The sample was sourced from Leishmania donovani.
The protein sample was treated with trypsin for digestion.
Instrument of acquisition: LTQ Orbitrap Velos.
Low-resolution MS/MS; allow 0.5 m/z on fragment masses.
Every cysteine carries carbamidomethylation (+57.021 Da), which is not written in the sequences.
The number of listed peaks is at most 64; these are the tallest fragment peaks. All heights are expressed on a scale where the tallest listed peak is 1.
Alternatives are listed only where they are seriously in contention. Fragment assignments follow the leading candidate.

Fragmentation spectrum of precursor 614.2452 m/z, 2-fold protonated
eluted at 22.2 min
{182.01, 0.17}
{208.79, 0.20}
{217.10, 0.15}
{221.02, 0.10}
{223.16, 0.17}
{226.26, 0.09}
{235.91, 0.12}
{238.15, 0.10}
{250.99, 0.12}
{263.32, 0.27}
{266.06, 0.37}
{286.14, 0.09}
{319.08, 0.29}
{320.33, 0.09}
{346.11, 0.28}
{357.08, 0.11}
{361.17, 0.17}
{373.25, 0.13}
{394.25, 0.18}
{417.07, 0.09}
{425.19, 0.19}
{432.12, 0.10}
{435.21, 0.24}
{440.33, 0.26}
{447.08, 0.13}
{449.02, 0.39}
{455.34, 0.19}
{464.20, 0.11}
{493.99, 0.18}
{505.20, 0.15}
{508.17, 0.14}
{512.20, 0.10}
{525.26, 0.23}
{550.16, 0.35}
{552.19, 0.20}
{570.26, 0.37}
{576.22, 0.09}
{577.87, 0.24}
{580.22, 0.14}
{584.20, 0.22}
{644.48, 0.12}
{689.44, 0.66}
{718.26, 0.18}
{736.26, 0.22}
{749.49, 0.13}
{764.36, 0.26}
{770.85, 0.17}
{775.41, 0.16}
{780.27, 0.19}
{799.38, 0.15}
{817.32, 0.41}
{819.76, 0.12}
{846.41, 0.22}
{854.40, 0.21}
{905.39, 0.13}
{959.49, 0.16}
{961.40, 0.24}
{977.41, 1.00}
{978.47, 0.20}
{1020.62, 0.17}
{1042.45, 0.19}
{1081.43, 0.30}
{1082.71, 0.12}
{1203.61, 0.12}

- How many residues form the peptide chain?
  The peptide is 10 residues long.

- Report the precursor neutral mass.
  Multiplying (m/z − 1.00728) by 2 gives a neutral mass of 1226.476 Da.

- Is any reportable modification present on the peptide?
  No modification to report.

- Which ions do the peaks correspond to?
  464.20 [y4] | 817.32 [y7 +ESH] | 977.41 [y8 +C] | 250.99 [b2 +SY] | 764.36 [b6] | 1081.43 [b9 +GME] | 799.38 [y7-H2O] | 223.16 [a2] | 512.20 [a4] | 978.47 [y8+i]

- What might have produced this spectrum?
  SYCESHGMEK
Reliability: 98%

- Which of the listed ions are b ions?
  b2, b6 and b9.